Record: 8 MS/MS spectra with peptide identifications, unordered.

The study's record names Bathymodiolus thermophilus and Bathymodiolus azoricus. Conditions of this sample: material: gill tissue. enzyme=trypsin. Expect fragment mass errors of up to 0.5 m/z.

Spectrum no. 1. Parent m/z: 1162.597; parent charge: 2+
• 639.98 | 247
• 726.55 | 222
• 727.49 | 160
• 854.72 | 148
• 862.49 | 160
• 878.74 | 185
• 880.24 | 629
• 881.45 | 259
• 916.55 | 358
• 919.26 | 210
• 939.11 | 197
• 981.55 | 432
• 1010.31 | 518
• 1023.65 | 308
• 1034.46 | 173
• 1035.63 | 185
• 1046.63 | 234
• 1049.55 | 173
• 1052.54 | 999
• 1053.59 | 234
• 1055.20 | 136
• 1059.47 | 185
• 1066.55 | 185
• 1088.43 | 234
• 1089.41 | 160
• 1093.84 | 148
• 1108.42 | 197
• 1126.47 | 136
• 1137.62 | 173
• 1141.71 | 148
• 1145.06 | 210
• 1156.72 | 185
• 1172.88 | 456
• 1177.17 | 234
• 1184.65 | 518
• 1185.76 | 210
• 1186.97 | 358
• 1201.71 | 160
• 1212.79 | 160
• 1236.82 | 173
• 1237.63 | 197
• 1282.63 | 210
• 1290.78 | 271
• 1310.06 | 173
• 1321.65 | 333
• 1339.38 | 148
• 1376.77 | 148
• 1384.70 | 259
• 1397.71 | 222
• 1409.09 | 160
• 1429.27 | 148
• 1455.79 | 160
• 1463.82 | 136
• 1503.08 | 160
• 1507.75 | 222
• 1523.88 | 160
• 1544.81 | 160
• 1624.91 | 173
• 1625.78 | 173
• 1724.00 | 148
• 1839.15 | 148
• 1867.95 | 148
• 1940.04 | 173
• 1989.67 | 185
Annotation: 880.24 y(8)+, 981.55 y(9)+ +T, 1052.54 y(10)+ +A, 1236.82 y(12)+ +LA, 1523.88 y(15)+ +ATD, 1624.91 y(16)+ +T, 1940.04 y(19)+ +TVD, 1088.43 b(11)+, 1201.71 b(12)+ +L, 1034.46 y(10)-H2O+, 1867.95 b(20)-H2O+, 1053.59 y(10)+ iso1, 1089.41 b(11)+ iso1, 1625.78 y(16)+ iso1
Ranked matches:
#1 VTIATVDTATDLAATGLVDGEYK (fairly high)
Modified residues: none
Backbone bonds with an ion: 8 of 22

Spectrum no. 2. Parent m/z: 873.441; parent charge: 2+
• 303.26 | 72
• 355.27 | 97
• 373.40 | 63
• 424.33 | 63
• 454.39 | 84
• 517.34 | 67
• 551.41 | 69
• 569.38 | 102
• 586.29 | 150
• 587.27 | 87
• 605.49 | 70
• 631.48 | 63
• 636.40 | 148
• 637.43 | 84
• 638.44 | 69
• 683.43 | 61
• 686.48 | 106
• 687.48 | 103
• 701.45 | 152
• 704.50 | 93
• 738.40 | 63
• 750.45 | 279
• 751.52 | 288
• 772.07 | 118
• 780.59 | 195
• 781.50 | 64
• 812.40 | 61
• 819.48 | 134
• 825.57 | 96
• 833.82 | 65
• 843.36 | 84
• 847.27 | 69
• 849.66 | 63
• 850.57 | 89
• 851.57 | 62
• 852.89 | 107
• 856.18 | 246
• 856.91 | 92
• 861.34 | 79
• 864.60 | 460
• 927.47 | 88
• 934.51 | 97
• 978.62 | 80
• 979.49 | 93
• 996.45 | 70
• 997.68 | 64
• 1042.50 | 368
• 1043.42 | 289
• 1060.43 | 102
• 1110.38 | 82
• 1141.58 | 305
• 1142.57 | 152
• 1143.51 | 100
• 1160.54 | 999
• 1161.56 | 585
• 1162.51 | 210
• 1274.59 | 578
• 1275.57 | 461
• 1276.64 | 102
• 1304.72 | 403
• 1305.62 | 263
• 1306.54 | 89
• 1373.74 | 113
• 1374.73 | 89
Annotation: 636.40 y(5)+, 750.45 y(6)+ +N, 1042.50 y(8)+ +YE, 1141.58 y(9)+ +V, 1304.72 y(10)+ +Y, 605.49 b(5)+, 704.50 b(6)+ +V, 996.45 b(8)+ +YE, 861.34 y(7)-H2O+, 424.33 b(4)-H2O+, 686.48 b(6)-H2O+, 850.57 b(7)-NH3+, 978.62 b(8)-H2O+, 979.49 b(8)-NH3+, 864.60 precursor-H2O++, 851.57 b(7)-NH3+ iso1, 1043.42 y(8)+ iso1, 1142.57 y(9)+ iso1, 1305.62 y(10)+ iso1
Ranked matches:
#1 INTIYVYENPYTQK (fairly high)
Modified residues: none
Backbone bonds with an ion: 5 of 13

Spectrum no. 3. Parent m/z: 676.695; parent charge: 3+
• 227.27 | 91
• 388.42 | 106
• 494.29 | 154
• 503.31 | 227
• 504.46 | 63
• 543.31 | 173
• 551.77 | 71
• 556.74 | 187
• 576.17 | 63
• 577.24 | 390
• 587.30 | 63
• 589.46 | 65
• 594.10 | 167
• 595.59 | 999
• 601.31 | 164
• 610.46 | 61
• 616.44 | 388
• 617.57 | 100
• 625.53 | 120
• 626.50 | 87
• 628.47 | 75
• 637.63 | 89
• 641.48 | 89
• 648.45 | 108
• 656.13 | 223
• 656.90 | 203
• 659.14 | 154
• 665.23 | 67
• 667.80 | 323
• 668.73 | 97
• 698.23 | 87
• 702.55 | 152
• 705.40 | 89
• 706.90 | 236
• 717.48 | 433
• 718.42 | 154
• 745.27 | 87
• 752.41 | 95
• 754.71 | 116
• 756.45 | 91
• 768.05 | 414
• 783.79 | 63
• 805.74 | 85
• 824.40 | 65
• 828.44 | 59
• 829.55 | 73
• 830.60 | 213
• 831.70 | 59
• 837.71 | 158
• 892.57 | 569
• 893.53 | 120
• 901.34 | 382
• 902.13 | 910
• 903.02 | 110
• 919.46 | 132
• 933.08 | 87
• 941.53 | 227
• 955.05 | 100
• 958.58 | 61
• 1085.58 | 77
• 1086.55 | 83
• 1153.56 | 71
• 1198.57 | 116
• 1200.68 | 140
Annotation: 388.42 y(3)+ +QLK, 503.31 y(4)+ +D, 616.44 y(5)+ +L, 717.48 y(6)+ +T, 830.60 y(7)+ +L, 958.58 y(8)+ +Q, 551.77 y(10)++ +SG, 702.55 y(13)++ +GED, 768.05 y(14)++ +M, 824.40 y(15)++ +I, 901.34 y(17)++ +PG, 227.27 b(2)+ +IL, 494.29 b(5)+ +PGI, 625.53 b(6)+ +M, 1198.57 b(12)+, 706.90 b(14)++ +LT, 1085.58 y(10)-NH3+, 1200.68 y(11)-NH3+, 892.57 y(17)-H2O++, 941.53 b(18)++ or y(8)-NH3+, 504.46 y(4)+ iso1, 617.57 y(5)+ iso1, 718.42 y(6)+ iso1, 831.70 y(7)+ iso1
Ranked matches:
#1 ILPGIMGEDSGQLTLDQLK (high)
Modified residues: none
Backbone bonds with an ion: 11 of 18

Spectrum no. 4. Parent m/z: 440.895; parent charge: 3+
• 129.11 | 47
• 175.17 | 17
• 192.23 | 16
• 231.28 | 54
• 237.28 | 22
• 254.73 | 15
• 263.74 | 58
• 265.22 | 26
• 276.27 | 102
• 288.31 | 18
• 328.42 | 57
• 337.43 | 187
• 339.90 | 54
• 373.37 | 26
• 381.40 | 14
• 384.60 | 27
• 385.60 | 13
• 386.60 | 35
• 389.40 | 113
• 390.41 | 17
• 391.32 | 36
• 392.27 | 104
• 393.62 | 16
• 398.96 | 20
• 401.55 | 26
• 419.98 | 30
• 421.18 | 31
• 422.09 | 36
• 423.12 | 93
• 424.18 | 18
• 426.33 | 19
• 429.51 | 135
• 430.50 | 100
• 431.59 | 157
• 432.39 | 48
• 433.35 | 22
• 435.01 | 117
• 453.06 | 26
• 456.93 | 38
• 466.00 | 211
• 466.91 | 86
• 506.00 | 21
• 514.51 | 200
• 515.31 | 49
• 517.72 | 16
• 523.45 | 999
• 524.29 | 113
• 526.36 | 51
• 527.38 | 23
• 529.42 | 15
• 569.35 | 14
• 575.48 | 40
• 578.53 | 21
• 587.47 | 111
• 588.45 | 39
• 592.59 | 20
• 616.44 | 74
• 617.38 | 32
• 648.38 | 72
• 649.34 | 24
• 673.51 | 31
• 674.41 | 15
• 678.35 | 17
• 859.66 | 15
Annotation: 389.40 y(3)+ +TLR, 526.36 y(4)+ +H, 263.74 y(4)++, 673.51 y(5)+ +F, 337.43 y(5)++, 466.00 y(8)++ +AGE, 523.45 y(9)++ +D, 587.47 y(10)++ +K, 392.27 y(10)+++, 276.27 b(2)+ +FK, 391.32 b(3)+ +D, 648.38 b(6)+ +AGE, 514.51 y(9)-H2O++, 435.01 precursor-H2O+++, 390.41 y(3)+ iso1, 527.38 y(4)+ iso1, 649.34 b(6)+ iso1, 674.41 y(5)+ iso1
Ranked matches:
#1 FKDAGEFHTLR (high)
Modified residues: none
Backbone bonds with an ion: 6 of 10

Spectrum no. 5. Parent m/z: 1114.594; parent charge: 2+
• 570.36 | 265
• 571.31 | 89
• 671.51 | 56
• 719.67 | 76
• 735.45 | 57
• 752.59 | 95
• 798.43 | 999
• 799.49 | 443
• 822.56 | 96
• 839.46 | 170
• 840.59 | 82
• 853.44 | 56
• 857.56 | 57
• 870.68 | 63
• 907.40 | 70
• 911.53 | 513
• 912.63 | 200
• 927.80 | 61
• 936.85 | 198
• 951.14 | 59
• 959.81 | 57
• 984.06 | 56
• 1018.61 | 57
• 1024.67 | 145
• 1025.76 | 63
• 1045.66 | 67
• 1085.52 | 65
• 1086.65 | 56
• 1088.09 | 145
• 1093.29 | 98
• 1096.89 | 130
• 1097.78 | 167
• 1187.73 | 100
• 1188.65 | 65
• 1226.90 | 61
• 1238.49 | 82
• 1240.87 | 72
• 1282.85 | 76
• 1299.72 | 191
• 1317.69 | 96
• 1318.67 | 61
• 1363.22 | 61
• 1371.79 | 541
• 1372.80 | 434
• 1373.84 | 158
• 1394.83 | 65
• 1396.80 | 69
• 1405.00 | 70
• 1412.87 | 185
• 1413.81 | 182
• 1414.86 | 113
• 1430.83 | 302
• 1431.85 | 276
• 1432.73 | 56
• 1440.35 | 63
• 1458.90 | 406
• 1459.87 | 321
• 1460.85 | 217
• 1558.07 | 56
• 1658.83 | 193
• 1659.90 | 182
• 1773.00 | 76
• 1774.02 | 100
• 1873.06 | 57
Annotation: 798.43 y(7)+, 911.53 y(8)+ +L, 1024.67 y(9)+ +I, 1187.73 y(10)+ +Y, 1371.79 y(12)+ +PS, 1458.90 y(13)+ +S, 1773.00 y(17)+, 936.85 y(18)++ +V, 671.51 b(7)+, 857.56 b(9)+ +VS, 1317.69 b(13)+, 1430.83 b(14)+ +L, 984.06 y(19)-H2O++, 839.46 b(9)-H2O+, 1299.72 b(13)-H2O+, 1412.87 b(14)-H2O+, 570.36 b(6)+ or y(5)+, 1658.83 b(16)+ or y(15)+, 799.49 y(7)+ iso1, 840.59 b(9)-H2O+ iso1, 912.63 y(8)+ iso1, 1025.76 y(9)+ iso1, 1188.65 y(10)+ iso1, 1318.67 b(13)+ iso1, 1372.80 y(12)+ iso1, 1413.81 b(14)-H2O+ iso1, 1431.85 b(14)+ iso1, 1459.87 y(13)+ iso1, 1774.02 y(17)+ iso1
Ranked matches:
#1 NEIVGGTVSPSYILPMPGLQR (high)
Modified residues: none
Backbone bonds with an ion: 9 of 20

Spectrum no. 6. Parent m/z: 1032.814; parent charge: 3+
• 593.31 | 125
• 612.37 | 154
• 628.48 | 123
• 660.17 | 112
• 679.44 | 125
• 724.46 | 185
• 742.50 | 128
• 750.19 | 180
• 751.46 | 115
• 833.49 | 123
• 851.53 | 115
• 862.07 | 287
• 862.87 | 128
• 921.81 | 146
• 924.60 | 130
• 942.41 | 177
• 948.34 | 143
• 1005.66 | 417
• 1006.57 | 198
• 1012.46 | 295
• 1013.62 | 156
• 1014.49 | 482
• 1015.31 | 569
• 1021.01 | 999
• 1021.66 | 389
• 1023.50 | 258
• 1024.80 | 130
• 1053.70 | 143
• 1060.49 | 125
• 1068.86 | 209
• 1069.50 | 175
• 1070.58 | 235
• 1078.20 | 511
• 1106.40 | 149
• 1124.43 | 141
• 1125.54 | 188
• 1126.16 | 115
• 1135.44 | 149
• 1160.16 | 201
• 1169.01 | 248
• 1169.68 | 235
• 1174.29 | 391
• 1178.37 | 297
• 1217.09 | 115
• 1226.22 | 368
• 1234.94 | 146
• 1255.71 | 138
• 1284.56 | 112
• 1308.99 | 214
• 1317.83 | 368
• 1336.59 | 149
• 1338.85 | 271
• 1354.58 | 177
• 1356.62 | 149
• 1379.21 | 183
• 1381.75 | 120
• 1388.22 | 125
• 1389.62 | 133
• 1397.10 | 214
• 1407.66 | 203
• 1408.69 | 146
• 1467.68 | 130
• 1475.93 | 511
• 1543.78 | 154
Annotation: 750.19 y(8)+, 851.53 y(9)+ +T, 1023.50 y(11)+ +GD, 1124.43 y(12)+ +T, 1354.58 y(14)+ +DD, 921.81 y(18)++, 1078.20 y(21)++ +QNA, 1178.37 y(23)++ +SI, 1234.94 y(24)++ +L, 1284.56 y(25)++ +V, 742.50 b(8)+, 942.41 b(10)+ +SI, 1070.58 b(11)+ +Q, 1255.71 b(13)+ +NA, 1356.62 b(14)+ +T, 1174.29 b(23)++, 1317.83 b(26)++ +GTE, 1475.93 b(30)++, 833.49 y(9)-H2O+, 1106.40 y(12)-H2O+, 1336.59 y(14)-H2O+, 612.37 b(7)-NH3+, 724.46 b(8)-H2O+, 924.60 b(10)-H2O+
Ranked matches:
#1 LGSTGNVLSIQNATWEADDTGDTGTESAGTK (fairly high)
Modified residues: none
Backbone bonds with an ion: 14 of 30

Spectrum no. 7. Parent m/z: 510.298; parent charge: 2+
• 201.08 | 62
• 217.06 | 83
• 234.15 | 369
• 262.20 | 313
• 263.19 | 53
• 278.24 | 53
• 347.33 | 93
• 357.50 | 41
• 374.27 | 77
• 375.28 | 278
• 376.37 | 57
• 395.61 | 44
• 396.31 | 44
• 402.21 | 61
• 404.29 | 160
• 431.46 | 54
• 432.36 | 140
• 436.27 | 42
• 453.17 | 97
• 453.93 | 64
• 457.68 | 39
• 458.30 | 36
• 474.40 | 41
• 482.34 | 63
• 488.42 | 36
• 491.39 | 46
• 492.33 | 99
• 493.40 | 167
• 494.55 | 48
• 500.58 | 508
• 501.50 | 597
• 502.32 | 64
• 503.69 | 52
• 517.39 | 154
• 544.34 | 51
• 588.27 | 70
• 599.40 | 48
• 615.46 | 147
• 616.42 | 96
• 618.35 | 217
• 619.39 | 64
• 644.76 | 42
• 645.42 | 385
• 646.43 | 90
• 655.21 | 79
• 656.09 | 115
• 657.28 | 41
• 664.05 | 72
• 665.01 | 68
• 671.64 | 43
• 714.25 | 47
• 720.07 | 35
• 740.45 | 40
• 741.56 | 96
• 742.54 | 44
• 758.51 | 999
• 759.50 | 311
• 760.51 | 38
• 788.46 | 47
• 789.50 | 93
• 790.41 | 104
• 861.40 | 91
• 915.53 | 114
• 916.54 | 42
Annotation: 347.33 y(3)+ +SLK, 404.29 y(4)+ +G, 517.39 y(5)+ +I, 645.42 y(6)+ +Q, 758.51 y(7)+ +L, 262.20 b(2)+ +NF, 375.28 b(3)+ +L, 616.42 b(5)+ +QI, 740.45 y(7)-H2O+, 741.56 y(7)-NH3+, 599.40 b(5)-NH3+, 234.15 a(2)+, 501.50 precursor-H2O++, 376.37 b(3)+ iso1, 646.43 y(6)+ iso1, 759.50 y(7)+ iso1
Ranked matches:
#1 NFLQIGSLK (high)
Modified residues: none
Backbone bonds with an ion: 5 of 8

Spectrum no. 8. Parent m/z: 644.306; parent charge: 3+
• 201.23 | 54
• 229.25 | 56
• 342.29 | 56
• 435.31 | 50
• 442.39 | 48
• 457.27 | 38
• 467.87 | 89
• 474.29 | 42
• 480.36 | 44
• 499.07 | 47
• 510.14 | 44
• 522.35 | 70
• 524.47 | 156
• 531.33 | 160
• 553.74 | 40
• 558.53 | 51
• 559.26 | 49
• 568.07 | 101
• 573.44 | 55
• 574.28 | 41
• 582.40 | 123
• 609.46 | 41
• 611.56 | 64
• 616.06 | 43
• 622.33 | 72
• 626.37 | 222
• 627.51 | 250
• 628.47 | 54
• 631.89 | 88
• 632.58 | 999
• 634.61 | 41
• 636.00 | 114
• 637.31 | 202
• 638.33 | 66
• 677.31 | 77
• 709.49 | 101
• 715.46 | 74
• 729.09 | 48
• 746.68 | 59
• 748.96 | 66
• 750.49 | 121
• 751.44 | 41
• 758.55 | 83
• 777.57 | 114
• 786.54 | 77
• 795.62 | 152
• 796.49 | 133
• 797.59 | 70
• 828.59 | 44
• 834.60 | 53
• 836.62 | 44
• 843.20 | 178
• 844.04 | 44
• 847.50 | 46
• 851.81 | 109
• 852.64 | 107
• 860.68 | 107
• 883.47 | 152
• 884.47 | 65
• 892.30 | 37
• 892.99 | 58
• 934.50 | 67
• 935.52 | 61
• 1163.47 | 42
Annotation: 435.31 y(3)+ +FIR, 522.35 y(4)+ +S, 637.31 y(5)+ +D, 750.49 y(6)+ +L, 709.49 y(12)++, 795.62 y(14)++ +DG, 851.81 y(15)++ +L, 342.29 b(3)+ +DLL, 457.27 b(4)+ +D, 677.31 b(6)+ +GY, 748.96 b(14)++, 843.20 y(15)-H2O++, 1163.47 b(11)-H2O+, 582.40 b(11)-H2O++, 201.23 a(2)+, 638.33 y(5)+ iso1, 751.44 y(6)+ iso1
Ranked matches:
#1 DLLDGYDSNSTLDSFIR (high)
Modified residues: none
Backbone bonds with an ion: 9 of 16